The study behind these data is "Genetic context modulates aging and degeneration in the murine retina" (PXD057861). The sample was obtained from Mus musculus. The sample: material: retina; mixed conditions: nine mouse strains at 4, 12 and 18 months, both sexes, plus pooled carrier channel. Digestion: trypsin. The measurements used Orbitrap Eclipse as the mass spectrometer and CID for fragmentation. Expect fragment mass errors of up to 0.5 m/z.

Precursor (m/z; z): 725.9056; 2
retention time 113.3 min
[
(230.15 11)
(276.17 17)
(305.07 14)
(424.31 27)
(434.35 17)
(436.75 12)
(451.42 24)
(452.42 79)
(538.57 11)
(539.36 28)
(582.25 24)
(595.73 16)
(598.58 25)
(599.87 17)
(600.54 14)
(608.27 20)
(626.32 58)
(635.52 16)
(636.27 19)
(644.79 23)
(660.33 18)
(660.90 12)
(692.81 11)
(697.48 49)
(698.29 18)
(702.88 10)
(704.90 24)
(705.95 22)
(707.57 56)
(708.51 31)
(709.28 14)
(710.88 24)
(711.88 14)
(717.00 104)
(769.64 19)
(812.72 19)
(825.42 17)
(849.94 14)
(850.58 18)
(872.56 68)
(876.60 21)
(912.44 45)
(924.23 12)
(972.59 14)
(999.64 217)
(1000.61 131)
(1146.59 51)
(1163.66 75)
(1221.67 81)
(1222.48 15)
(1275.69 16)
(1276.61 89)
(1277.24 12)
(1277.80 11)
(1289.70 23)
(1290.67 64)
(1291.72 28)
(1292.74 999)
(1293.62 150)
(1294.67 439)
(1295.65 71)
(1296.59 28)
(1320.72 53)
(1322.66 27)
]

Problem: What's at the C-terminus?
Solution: Arginine (R)

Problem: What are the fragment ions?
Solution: 424.31 (a1+), 451.42 (y3+), 452.42 (b1+), 539.36 (b2+), 598.58 (a3+), 626.32 (b3+), 697.48 (a4+), 707.57 (b4-H2O+), 708.51 (b4-H2O+ iso1), 717.00 (p-H2O++), 872.56 (b5+), 912.44 (y7+), 999.64 (y8+), 1146.59 (b7-NH3+), 1163.66 (b7+), 1276.61 (b8+)

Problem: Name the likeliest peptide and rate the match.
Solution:
- [TMTpro]-FSSVFQYLR | very strong

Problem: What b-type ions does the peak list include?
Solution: b1, b2, b3, b5, b7 and b8.

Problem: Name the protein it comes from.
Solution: 3-hydroxyisobutyrate dehydrogenase, mitochondrial (Hibadh, Q99L13), residues 322 to 330.

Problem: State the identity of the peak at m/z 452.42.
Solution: You are looking at b1+ at m/z 452.42, which corresponds to the first residue (F), charge 1+.

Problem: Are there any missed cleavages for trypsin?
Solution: The peptide contains none.